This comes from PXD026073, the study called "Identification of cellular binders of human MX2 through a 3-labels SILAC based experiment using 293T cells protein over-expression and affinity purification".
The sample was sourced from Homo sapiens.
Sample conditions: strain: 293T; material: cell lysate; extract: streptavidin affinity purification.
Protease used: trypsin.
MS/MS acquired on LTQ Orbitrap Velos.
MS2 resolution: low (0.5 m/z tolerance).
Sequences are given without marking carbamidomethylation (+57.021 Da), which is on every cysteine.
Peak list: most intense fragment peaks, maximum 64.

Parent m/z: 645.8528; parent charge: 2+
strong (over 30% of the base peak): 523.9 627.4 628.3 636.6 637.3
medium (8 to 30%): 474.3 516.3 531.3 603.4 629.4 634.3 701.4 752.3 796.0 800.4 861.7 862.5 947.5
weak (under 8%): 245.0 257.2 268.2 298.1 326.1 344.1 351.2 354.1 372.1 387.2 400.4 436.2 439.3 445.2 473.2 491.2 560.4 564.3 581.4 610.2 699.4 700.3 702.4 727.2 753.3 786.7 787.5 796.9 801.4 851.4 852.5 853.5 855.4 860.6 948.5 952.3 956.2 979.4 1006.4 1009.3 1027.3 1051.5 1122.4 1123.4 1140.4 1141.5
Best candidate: EDVFVHQTAIK[+4.0251], probability 99%
Modified residues: a SILAC label on K11 | Monoisotopic mass: 1289.6918 Da | Explained intensity: 46% | Backbone bonds with an ion: 10 of 10 | Precursor neutral mass: 1289.691 Da
Labelled peaks: 245.0 (b2) | 326.1 (b3-H2O) | 344.1 (b3) | 351.2 (y6++) | 436.2 (y4) | 473.2 (b4-H2O) | 474.3 (y8++) | 491.2 (b4) | 523.9 (y9++) | 564.3 (y5) | 581.4 (y10++) | 636.6 (prec-H2O++) | 701.4 (y6) | 702.4 (y6 13C) | 727.2 (b6) | 800.4 (y7) | 801.4 (y7 13C) | 855.4 (b7) | 947.5 (y8) | 948.5 (y8 13C) | 956.2 (b8) | 1009.3 (b9-H2O) | 1027.3 (b9) | 1122.4 (b10-H2O) | 1140.4 (b10) | 1141.5 (b10 13C)